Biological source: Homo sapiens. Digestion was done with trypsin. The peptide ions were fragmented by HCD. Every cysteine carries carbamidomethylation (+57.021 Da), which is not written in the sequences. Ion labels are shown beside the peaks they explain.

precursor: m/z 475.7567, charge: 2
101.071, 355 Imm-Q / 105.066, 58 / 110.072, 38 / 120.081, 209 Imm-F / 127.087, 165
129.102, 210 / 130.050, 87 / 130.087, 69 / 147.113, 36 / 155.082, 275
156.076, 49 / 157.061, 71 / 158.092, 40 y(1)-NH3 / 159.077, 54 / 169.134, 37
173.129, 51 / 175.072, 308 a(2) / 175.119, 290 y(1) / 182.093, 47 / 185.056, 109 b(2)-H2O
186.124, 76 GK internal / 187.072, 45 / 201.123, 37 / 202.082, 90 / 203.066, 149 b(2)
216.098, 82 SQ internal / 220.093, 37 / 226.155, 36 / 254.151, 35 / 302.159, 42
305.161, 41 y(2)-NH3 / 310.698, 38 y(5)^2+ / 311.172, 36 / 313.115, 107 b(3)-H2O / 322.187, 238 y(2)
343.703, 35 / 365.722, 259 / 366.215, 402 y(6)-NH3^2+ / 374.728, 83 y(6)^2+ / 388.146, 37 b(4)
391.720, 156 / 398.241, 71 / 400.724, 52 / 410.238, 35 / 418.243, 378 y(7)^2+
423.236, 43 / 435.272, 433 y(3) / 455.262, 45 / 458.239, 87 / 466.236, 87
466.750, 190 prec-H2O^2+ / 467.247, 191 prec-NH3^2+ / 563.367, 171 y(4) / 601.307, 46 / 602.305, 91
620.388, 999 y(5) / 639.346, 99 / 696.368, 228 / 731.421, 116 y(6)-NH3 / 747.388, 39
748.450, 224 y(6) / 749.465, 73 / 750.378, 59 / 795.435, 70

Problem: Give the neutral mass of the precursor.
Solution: Neutral mass = 2 × (m/z − 1.00728) = 949.499 Da.

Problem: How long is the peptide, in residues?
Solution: Peptide length = 8 residues.

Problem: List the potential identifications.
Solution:
1. DSQGKLFR	0.99

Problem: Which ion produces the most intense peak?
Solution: m/z 620.388 = y(5); the last 5 residues (GKLFR), charge 1+.